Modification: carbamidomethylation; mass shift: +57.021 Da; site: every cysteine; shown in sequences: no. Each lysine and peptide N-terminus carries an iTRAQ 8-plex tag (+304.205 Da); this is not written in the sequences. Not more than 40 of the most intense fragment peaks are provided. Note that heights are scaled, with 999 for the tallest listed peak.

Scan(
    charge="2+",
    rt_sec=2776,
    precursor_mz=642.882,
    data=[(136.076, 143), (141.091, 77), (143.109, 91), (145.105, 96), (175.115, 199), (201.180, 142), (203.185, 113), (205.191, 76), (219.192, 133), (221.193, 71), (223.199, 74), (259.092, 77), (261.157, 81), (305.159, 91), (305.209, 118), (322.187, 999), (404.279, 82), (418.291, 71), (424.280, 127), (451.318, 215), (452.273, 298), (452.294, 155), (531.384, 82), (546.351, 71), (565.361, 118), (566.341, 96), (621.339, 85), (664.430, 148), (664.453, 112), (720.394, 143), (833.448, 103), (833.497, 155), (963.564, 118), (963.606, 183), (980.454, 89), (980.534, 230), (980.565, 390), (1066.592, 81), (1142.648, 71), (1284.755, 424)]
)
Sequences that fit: {"FIVIADFR": "almost certain, 98%"}
Modified residues: only the fixed ones | Protein match: ribose-5-phosphate isomerase (RPIA, A0ABI7W089)
Interpreted peaks: 175.115 -> y1 +R | 322.187 -> y2 +F | 621.339 -> y5 +IAD | 720.394 -> y6 +V | 833.497 -> y7 +I | 452.273 -> b1 +F | 565.361 -> b2 +I | 664.430 -> b3 +V | 963.564 -> b6 +IAD | 305.159 -> y2-17 | 424.280 -> a1 | 1284.755 -> p | 305.209 -> cleaved tag

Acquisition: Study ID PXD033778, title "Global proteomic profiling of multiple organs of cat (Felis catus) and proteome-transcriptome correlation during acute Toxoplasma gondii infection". The sample was taken from Felis catus. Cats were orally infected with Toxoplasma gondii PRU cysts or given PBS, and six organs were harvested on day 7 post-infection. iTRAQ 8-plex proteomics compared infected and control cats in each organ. The protease used was trypsin. These spectra were measured on TripleTOF 5600.